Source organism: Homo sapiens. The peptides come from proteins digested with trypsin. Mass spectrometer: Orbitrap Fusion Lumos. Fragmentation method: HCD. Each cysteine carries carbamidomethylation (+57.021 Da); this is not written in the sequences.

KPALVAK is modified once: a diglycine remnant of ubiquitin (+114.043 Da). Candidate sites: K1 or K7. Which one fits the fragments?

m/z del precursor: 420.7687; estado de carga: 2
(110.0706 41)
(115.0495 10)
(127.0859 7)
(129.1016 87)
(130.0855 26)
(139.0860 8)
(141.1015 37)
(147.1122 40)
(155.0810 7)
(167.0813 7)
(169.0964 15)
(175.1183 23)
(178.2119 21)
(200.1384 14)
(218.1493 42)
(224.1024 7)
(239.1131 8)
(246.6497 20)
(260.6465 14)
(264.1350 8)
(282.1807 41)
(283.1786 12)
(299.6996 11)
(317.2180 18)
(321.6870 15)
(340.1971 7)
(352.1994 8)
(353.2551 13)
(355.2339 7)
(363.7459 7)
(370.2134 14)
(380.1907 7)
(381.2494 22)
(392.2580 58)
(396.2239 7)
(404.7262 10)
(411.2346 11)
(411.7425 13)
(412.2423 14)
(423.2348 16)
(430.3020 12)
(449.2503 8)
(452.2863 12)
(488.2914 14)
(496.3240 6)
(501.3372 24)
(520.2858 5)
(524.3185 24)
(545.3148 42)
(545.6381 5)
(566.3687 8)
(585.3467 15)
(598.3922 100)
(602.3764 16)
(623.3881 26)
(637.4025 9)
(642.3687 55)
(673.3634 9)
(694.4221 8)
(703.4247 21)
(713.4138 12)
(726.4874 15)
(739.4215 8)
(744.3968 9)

Agreement with y1 at 147.1122, y2 at 218.1493 and y6 at 598.3922 is found for K1 but not for K7. The modification resides on K1; written in full, K[+114.0429]PALVAK.

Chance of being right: 0.99
Ion assignments: {"y6": 598.39, "y1-H2O": 129.10, "y2": 218.15, "int. PAL": 282.18, "y1": 147.11, "y1-NH3": 130.09, "b5": 623.39, "b4": 524.32, "y5": 501.34, "int. PALV": 381.25, "y3": 317.22, "y2-H2O": 200.14, "int. PALVA": 452.29, "y4": 430.30, "b3": 411.23, "y6^2": 299.70, "b6": 694.42, "int. ALVA": 355.23, "b2": 340.20, "a4": 496.32}